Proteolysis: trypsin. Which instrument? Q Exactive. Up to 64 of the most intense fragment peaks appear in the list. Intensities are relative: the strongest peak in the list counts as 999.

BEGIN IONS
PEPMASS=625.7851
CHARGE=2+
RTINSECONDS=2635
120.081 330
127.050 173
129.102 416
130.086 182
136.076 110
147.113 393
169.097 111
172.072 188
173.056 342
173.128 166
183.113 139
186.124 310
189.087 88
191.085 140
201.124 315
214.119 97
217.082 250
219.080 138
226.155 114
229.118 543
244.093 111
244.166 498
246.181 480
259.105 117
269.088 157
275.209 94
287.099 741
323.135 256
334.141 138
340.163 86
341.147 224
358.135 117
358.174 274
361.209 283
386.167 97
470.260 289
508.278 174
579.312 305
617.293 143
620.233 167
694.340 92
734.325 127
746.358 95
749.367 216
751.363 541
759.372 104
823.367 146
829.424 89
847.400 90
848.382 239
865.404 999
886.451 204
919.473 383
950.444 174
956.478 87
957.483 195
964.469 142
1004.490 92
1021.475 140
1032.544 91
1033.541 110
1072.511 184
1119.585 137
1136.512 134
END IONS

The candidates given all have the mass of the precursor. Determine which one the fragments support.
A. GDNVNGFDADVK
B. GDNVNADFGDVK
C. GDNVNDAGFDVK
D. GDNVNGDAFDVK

(D)
Ion types: b and y; matched: 10 for A, 9 for B, 10 for C and 12 for D.

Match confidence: confident
Explained peaks:
120.081: immonium F
129.102: y1-H2O
130.086: y1-NH3
147.113: y1
172.072: int. NG
173.056: b2
186.124: int. NV-CO
214.119: int. NV
244.093: int. GDA
246.181: y2
259.105: a3
269.088: b3-H2O
287.099: b3
334.141: int. DAF
358.135: int. NGDA
358.174: a4
361.209: y3
386.167: b4
508.278: y4
579.312: y5
694.340: y6
751.363: y7
847.400: y8-H2O
848.382: y8-NH3
865.404: y8
964.469: y9